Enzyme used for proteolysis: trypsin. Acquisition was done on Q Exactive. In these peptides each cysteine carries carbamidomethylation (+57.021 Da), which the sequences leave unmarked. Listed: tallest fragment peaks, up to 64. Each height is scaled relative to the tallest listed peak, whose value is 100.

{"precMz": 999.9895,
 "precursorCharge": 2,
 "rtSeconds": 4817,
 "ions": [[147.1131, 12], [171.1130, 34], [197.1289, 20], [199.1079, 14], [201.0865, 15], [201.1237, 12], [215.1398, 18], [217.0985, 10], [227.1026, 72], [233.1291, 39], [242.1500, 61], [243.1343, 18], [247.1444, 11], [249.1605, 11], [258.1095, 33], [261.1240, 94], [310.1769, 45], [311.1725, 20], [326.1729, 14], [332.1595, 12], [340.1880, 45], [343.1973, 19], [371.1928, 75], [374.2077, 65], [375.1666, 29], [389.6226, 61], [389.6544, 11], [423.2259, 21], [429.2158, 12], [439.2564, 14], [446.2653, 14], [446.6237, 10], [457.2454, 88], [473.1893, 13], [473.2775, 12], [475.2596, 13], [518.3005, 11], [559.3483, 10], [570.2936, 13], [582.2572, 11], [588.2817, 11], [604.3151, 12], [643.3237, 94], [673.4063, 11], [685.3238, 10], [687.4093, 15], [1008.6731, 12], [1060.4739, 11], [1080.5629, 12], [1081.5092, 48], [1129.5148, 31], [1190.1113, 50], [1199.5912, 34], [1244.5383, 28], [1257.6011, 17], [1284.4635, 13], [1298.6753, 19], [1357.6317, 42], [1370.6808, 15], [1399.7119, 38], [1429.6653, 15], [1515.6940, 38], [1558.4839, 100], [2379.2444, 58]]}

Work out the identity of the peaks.
147.1131  y1 +K
310.1769  y2 +Y
457.2454  y3 +F
643.3237  y4 +W
1129.5148  y8
1244.5383  y9 +D
1357.6317  y10 +I
1515.6940  y12 +SA
171.1130  b2 +LG
242.1500  b3 +A
371.1928  b4 +E
343.1973  a4
258.1095  GAE internal
429.2158  IEW internal
473.1893  IDED internal

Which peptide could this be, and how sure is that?
* LGAEISAIDEDIEWFYK | 99%

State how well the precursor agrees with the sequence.
Since the calculated m/z is 999.9884, the error works out to +1.1 ppm.

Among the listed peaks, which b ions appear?
b2, b3 and b4.